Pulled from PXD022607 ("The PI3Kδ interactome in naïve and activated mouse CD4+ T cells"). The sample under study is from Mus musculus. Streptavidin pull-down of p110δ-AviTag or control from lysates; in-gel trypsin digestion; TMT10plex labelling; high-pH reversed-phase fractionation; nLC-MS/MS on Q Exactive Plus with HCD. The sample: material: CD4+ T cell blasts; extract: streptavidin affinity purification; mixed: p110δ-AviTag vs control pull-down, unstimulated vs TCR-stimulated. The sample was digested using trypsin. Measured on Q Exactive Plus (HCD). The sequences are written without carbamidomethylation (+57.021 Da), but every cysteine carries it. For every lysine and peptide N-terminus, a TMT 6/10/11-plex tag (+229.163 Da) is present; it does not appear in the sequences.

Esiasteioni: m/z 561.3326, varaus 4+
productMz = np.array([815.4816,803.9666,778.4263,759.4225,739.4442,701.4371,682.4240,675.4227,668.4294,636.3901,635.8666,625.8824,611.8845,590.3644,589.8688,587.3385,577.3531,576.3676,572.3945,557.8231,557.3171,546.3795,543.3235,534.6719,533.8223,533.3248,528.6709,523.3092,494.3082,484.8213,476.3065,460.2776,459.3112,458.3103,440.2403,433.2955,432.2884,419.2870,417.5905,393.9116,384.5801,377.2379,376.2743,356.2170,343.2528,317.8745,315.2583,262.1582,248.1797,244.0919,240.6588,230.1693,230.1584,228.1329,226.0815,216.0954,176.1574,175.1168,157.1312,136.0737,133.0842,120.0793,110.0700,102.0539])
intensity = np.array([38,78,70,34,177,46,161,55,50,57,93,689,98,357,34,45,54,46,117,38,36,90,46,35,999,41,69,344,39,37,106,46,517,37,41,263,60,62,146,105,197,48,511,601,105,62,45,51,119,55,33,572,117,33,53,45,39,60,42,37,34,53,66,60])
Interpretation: LHKNDIAINELM(ox)K
Confidence: 99%
Alternative assignments: nothing close
Explained intensity: 76%
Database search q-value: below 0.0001
Observed mass: 2241.301 Da
Labelled peaks: immonium E 102.0539 | immonium H 110.0700 | int(NE-28) 216.0954 | int(NE-18) 226.0815 | int(IN) 228.1329 | y2-64^2 230.1584 | whole tag 230.1693 | b2^2 240.6588 | int(NE) 244.0919 | y2^2 262.1582 | a1 315.2583 | b4^3 317.8745 | b1 343.2528 | b5^3 356.2170 | y1 376.2743 | b6^3 393.9116 | b7^3 417.5905 | b3^2 419.2870 | y5^2 440.2403 | y2-64 459.3112 | b4^2 476.3065 | y2 523.3092 | b5^2 533.8223 | y3-64 572.3945 | b6^2 590.3644 | b7^2 625.8824 | y3 636.3901 | b8^2 682.4240 | y4-64 701.4371 | b9^2 739.4442 | b10^2 803.9666 | y5-64 815.4816